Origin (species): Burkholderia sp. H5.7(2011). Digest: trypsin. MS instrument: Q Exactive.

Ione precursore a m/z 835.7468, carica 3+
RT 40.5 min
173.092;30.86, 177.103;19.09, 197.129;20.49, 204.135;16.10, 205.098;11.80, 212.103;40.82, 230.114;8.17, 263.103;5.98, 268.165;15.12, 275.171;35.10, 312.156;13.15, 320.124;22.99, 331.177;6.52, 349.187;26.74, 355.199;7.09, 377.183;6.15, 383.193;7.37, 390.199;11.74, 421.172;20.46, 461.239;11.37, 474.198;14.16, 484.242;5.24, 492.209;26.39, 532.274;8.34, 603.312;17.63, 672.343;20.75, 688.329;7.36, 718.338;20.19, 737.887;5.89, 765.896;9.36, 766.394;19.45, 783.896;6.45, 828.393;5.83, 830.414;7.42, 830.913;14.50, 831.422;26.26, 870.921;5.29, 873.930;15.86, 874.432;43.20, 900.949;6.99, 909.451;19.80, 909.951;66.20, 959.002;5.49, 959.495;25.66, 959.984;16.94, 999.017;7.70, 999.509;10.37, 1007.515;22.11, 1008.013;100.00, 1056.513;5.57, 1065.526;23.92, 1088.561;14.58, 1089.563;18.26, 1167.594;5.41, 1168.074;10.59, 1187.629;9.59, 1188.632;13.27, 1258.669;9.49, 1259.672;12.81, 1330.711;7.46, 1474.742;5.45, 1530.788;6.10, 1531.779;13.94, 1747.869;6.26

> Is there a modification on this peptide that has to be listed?
No reportable modification.

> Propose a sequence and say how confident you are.
ATGFDPVAAEGGSASVDKIEAAADAGK
Reliability: 99%
Also possible: none found

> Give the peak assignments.
- 173.092: b2
- 204.135: y2
- 212.103: b3-H2O
- 230.114: b3
- 268.165: internal-PVA
- 275.171: y3
- 312.156: internal-DPV
- 320.124: internal-GFD
- 349.187: a4
- 377.183: b4
- 383.193: internal-DPVA
- 390.199: y4
- 421.172: internal-TGFD
- 461.239: y5
- 474.198: b5-H2O
- 492.209: b5
- 532.274: y6
- 603.312: y7
- 688.329: b7
- 830.414: b9
- 873.930: y19++
- 909.451: y20++
- 1007.515: y22++
- 1056.513: y23-NH3++
- 1088.561: y11
- 1089.563: y11 isotope
- 1187.629: y12
- 1188.632: y12 isotope

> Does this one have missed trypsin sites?
1, after K18.

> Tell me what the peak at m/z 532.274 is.
For m/z 532.274, the assignment is y6: the last 6 residues (AADAGK), charge 1+.

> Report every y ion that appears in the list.
y2, y3, y4, y5, y6, y7, y11, y12, y19, y20 and y22.

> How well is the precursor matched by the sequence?
A theoretical m/z of 835.7416 puts the error at +6.2 ppm.